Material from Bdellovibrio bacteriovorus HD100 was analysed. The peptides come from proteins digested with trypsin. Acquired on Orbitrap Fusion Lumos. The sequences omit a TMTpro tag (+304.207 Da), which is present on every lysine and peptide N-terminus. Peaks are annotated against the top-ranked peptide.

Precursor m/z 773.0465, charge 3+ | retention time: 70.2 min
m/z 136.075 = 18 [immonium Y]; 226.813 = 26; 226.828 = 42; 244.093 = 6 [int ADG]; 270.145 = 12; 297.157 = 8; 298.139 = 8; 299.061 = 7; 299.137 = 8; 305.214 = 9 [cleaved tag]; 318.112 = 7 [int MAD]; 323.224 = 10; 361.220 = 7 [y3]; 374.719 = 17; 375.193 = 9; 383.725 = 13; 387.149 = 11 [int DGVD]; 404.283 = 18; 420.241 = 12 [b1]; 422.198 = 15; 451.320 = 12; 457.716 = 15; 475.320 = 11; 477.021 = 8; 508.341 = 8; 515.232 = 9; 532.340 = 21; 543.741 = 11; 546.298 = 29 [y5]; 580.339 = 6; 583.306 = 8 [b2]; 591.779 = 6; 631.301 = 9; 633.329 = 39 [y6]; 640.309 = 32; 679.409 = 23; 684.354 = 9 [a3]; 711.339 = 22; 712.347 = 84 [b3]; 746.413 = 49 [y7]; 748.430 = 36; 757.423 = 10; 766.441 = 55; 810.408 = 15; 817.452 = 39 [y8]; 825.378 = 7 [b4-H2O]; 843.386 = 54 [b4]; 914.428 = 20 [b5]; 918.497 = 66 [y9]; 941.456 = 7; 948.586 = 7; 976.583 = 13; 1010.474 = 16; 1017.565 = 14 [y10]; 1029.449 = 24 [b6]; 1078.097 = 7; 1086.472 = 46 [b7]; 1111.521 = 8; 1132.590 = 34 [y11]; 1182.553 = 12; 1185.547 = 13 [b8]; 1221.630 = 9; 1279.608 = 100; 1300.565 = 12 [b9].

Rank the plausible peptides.
DYEMADGVDVTALSGQSVR (0.99)